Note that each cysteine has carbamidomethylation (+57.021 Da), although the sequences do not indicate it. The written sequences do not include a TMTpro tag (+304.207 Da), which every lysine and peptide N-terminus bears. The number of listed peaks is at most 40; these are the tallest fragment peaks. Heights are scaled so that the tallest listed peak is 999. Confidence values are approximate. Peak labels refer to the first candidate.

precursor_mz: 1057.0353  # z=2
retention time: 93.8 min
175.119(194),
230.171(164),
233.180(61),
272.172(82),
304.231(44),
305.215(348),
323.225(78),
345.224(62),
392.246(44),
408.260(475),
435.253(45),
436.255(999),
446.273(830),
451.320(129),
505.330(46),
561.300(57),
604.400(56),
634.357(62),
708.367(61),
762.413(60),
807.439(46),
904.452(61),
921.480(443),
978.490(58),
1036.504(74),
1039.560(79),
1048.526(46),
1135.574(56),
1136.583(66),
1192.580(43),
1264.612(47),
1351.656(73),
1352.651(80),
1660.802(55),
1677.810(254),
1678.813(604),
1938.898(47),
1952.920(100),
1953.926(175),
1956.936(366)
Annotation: 175.119 (y1), 345.224 (y3), 446.273 (y4), 561.300 (y5), 708.367 (y6), 807.439 (y7), 921.480 (y8), 1036.504 (y9), 1135.574 (y10), 1264.612 (y11), 1351.656 (y12), 1677.810 (y15), 436.255 (b1), 634.357 (b3), 762.413 (b4), 978.490 (b6), 1192.580 (b8), 904.452 (y8-NH3), 408.260 (a1), 1048.526 (precursor-NH3^2+), 305.215 (intact tag), 1136.583 (y10 isotope), 1352.651 (y12 isotope)
What it could be: {"MPTQSEVDNVFDTGLR": "99%"}
Elemental formula: C84[13C]7H146N22[15N]2O31S
Monoisotopic mass: 2112.0482 Da
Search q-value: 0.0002
Order not shown by the fragments: P2-T3, G14-L15

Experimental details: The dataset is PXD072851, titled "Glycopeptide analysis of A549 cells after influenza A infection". Sample conditions: organism: Homo sapiens; influenza A virus; strain: A549; material: cells; fraction: F14. Digest: trypsin. These are HCD spectra.